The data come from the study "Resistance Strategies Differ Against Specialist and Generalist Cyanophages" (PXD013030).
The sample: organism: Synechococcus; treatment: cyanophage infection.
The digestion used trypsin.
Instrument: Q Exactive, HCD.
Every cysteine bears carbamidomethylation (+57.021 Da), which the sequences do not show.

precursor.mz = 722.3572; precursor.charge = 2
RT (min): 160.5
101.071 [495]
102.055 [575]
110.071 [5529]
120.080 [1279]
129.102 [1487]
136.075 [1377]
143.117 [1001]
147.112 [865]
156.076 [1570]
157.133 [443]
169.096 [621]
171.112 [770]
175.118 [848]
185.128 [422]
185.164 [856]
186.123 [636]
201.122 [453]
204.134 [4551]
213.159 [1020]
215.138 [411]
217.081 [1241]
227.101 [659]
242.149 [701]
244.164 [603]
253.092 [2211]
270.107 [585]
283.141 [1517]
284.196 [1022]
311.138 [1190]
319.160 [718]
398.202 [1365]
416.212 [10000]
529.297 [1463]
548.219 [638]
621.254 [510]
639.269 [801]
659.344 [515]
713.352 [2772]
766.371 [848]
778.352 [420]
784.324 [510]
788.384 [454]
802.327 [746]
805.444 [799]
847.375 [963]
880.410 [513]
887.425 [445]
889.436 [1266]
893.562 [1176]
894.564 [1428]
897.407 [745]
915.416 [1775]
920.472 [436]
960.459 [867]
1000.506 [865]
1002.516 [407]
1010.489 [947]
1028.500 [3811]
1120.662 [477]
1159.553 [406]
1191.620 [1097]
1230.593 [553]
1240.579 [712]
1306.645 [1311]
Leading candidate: HN[+0.9840]GTLDYLLPDGK (secure, 99%)
Chemical formula: C64H98N16O22 | Calculated monoisotopic mass: 1442.7042 Da | Bond coverage: 10 of 12 | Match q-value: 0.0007 | Observed mass: 1442.700 Da | Stretches of unproven order: G3-L5
Peak assignments:
110.07,Imm-H
129.10,y_1-H2O
136.08,Imm-Y
147.11,y_1
186.12,y_2-H2O
204.13,y_2
215.14,TL internal
253.09,b_2
270.11,PDG internal
311.14,b_6-H2O++
319.16,y_3
398.20,y_4-H2O
416.21,y_4
529.30,y_5
621.25,b_6-H2O
639.27,b_6
713.35,prec-H2O++
784.32,b_7-H2O
802.33,b_7
805.44,y_7
887.43,a_8
897.41,b_8-H2O
915.42,b_8
920.47,y_8
1000.51,a_9
1010.49,b_9-H2O
1028.50,b_9
1191.62,y_11
1240.58,b_11
1306.65,y_12